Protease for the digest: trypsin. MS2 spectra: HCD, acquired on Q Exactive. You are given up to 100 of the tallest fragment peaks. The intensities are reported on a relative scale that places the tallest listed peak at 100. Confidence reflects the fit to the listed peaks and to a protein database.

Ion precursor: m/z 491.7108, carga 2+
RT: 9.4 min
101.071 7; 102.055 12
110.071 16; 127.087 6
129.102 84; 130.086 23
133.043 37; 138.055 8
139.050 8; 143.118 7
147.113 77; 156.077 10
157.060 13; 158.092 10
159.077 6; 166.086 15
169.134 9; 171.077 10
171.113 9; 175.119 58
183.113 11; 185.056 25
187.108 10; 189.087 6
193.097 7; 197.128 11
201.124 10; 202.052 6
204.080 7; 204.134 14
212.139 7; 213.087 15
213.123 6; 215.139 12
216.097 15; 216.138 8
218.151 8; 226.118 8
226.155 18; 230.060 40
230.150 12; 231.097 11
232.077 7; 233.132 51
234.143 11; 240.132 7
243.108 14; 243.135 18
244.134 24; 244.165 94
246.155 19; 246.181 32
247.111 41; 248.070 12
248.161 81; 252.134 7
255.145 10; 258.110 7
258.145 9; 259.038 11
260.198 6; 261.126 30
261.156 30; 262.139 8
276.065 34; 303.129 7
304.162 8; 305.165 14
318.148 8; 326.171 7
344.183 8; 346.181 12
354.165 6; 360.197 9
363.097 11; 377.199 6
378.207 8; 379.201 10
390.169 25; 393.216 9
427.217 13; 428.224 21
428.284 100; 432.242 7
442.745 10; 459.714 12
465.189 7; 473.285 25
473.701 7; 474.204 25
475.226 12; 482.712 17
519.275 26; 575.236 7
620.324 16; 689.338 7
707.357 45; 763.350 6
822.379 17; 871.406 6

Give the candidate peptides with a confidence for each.
C[+57.0215]DSTSSTPK (0.99)

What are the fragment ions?
147.11: y1+, 244.17: y2+, 432.24: y4+, 519.28: y5+, 620.32: y6+, 707.36: y7+, 822.38: y8+, 276.07: b2+, 363.10: b3+, 129.10: y1-H2O+, 130.09: y1-NH3+, 226.16: y2-H2O+, 133.04: a1+, 248.07: a2+

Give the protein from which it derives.
Rap1 GTPase-activating protein 2 (RAP1GAP2, Q684P5, Homo sapiens), residues 584 to 592.

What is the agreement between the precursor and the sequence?
By calculation the m/z is 491.7109, which means an error of -0.3 ppm.

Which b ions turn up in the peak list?
b2 and b3.